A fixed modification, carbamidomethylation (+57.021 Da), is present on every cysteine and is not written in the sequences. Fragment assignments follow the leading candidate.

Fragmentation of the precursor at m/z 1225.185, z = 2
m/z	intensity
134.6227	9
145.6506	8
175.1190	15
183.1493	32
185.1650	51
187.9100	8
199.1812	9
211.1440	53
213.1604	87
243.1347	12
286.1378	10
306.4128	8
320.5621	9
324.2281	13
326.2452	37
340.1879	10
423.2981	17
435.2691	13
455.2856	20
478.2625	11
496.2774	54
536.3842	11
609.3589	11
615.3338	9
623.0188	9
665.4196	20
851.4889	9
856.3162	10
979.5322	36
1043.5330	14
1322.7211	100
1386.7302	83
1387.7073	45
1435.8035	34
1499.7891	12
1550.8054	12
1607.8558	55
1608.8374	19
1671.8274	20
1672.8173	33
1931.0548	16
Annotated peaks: 175.1190 -> y1 +R, 435.2691 -> y3 +FI, 1043.5330 -> y9, 1386.7302 -> y12 +PFV, 1499.7891 -> y13 +L, 1671.8274 -> y15 +GD, 213.1604 -> b2 +VI, 326.2452 -> b3 +L, 455.2856 -> b4 +E, 665.4196 -> b6 +PL, 979.5322 -> y9-CH4SO, 1322.7211 -> y12-CH4SO, 1435.8035 -> y13-CH4SO, 1607.8558 -> y15-CH4SO, 185.1650 -> a2, 286.1378 -> IGD internal, 324.2281 -> PLI internal, 340.1879 -> LEP internal, 496.2774 -> PLIGD internal, 609.3589 -> PLIGDL internal, 1672.8173 -> y15 M+1
Best hit: VILEPLIGDLPFVGAVSM[Oxidation]FFIR (good, 90%)
Intensity explained: 70%
Bond coverage: 10 of 21
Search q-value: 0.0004
Residues the ladder does not order: V1-I2, P5-L6, G8-D9, P11-V13, G14-F19, F20-I21

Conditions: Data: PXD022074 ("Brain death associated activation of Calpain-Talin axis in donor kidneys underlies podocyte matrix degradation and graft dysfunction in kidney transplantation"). Taxonomy: Homo sapiens. Sample conditions: run type: fraction series; material: kidney cortex biopsy, pooled; fraction: gel slice 06. Digestion enzyme: trypsin. The mass spectrometer was Q Exactive HF.